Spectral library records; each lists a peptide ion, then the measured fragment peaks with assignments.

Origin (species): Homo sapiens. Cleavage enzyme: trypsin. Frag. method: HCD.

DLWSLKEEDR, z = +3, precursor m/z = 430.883
(877.431,3),(876.438,11) [y(7)],(789.407,9) [y(6)],(676.323,15) [y(5)],(561.311,4),(548.230,20) [y(4)],(531.765,26) [y(8)++],(523.252,7) [y(8)-NH3++]
(522.757,4) [y(8)-H2O++],(509.252,4),(438.724,27) [y(7)++],(419.189,10) [y(3)],(414.244,3),(395.207,3) [y(6)++],(369.192,5),(338.666,12) [y(5)++]
(330.152,3) [y(5)-NH3++],(290.146,11) [y(2)],(274.117,4) [int(WS)],(273.119,4) [y(2)-NH3],(256.107,3) [int(WS-H2O)],(244.166,3),(229.118,12) [b(2)],(215.139,4)
(211.108,4) [b(2)-H2O],(201.123,100) [a(2)],(183.113,11),(175.119,22) [y(1)],(173.128,12),(170.060,6),(159.091,46) [W immonium],(158.059,4)
(156.102,4),(141.102,8),(136.075,3),(132.080,5),(130.065,12),(129.102,21),(120.081,7),(102.055,3) [E immonium]
Confidence in the match: 99%